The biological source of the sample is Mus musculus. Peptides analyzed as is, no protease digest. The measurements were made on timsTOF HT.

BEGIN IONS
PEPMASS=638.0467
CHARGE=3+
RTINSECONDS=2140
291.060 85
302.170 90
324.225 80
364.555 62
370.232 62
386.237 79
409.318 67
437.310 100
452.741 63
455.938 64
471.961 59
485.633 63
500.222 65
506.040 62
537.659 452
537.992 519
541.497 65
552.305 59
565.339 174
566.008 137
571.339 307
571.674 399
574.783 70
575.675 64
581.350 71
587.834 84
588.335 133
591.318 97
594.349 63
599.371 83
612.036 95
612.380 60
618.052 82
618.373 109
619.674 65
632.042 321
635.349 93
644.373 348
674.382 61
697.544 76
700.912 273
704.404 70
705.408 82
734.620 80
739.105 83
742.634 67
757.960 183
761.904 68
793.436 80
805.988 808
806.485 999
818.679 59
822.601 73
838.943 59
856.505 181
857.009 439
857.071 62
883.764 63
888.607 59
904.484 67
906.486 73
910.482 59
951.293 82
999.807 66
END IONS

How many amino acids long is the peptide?
Its length is 18 residues.

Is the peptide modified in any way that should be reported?
None.

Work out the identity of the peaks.
y5 = 591.318, y6 +I = 704.404, y8 +EA = 904.484, y8++ = 452.741, y10++ +AK = 552.305, y11++ +A = 587.834, y12++ +I = 644.373, y13++ +I = 700.912, y15++ +PL = 805.988, y15+++ = 537.659, y16++ +T = 856.505, y16+++ = 571.339, b3 +SLT = 302.170, precursor-H2O+++ = 632.042, internal PLI = 324.225, internal PLII = 437.310, y15+++ 13C = 537.992, y16+++ 13C = 571.674, y15++ 13C = 806.485

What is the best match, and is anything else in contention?
SLTPLIIAAKEAIKNSSR
Probability correct: 99%